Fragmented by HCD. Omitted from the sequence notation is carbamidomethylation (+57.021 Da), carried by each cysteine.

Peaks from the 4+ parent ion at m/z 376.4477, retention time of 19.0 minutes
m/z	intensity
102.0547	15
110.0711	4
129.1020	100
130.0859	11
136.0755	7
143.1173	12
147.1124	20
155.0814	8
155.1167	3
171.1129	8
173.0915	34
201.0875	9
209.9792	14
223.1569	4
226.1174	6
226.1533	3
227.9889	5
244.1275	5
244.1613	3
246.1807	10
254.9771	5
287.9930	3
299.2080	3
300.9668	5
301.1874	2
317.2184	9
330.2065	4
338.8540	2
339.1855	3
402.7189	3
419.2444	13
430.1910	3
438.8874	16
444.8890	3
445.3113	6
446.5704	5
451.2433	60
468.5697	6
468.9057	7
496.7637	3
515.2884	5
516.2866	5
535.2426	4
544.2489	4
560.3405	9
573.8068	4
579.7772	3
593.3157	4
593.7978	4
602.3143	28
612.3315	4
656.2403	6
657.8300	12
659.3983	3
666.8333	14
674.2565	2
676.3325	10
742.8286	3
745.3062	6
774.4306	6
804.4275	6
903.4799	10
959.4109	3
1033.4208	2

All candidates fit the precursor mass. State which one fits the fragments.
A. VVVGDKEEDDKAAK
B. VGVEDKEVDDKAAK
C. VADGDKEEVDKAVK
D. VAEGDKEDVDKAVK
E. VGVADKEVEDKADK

VAEGDKEDVDKAVK, candidate D. How many b and y ions does each candidate match? 2 for A, 2 for B, 12 for C, 17 for D and 2 for E.

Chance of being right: 99%
Peak identities: 147.1124 y1; 246.1807 y2; 317.2184 y3; 445.3113 y4; 223.1569 y4^2; 560.3405 y5; 659.3983 y6; 330.2065 y6^2; 774.4306 y7; 903.4799 y8; 516.2866 y9^2; 573.8068 y10^2; 602.3143 y11^2; 666.8333 y12^2; 444.8890 y12^3; 468.5697 y13^3; 171.1129 b2; 129.1020 y1-H2O; 130.0859 y1-NH3; 299.2080 y3-H2O; 593.3157 y11-H2O^2; 593.7978 y11-NH3^2; 657.8300 y12-H2O^2; 143.1173 a2; 430.1910 EGDK internal; 102.0547 Imm-E; 468.9057 y13^3 M+1